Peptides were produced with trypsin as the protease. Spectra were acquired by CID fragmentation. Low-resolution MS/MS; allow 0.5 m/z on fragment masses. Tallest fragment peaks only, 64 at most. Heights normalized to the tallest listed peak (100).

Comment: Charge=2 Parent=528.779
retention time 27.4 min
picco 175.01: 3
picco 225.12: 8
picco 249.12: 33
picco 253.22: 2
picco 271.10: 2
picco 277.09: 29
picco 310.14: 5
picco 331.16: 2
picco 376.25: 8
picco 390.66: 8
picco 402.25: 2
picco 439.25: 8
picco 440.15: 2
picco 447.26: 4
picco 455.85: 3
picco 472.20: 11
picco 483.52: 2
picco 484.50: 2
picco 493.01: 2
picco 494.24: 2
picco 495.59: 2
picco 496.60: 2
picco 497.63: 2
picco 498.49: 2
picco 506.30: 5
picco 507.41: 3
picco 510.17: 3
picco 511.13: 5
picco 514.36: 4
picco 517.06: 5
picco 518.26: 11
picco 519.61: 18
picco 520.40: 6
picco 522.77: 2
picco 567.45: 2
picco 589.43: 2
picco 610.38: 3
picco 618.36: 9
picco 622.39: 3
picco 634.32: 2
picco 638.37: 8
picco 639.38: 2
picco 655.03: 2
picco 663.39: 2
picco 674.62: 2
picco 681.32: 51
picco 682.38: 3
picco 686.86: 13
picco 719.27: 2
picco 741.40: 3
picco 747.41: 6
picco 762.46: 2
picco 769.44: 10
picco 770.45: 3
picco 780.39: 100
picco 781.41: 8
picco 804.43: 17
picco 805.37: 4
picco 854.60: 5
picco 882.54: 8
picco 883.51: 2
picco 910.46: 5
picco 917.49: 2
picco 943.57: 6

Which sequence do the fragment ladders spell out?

The precursor ion (m/z 528.779, charge 2+) has a neutral mass of 1055.543 Da.

y series from the C-terminal end, starting value H2O + H+ (19.018):
y2 310.14: +291.12 = a mass that would fit C(+57.02) + M, or K/Q + Y
y3 447.26: +137.12 = H
y4 518.26: +71.00 = A
y5 681.32: +163.06 = Y
y6 780.39: +99.07 = V
y7 943.57: +163.18 = Y
Subtract the last y ion from the whole peptide (MH+): 112.98 = L/I

From the N-terminus, the b series, with one proton (1.007) as its origin:
b2 277.09: +276.08 = a mass that would fit E + F, or E + M(+15.99), or L/I + Y
b3 376.25: +99.16 = V
b5 610.38: +234.13 = a mass that would fit A + Y, or F + S, or H + P, or M(+15.99) + S
b6 747.41: +137.03 = H
b7 910.46: +163.05 = Y
Step from the final b ion to the whole peptide (MH+ - H2O): 128.08 = K/Q

Answer: the peptide is LYVYAHYK, with calculated mass 1055.544 Da. The steps do not tell L from I or K from Q, so the letters chosen there are not shown by the ladders.

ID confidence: 99%
Explained peaks: 780.39 y6, 681.32 y5, 249.12 a2, 277.09 b2, 519.61 precursor-H2O^2, 472.20 y7^2, 518.26 y4, 781.41 y6 isotope, 390.66 y6^2, 376.25 b3, 747.41 b6, 943.57 y7, 310.14 y2, 910.46 b7, 447.26 y3, 682.38 y5 isotope, 610.38 b5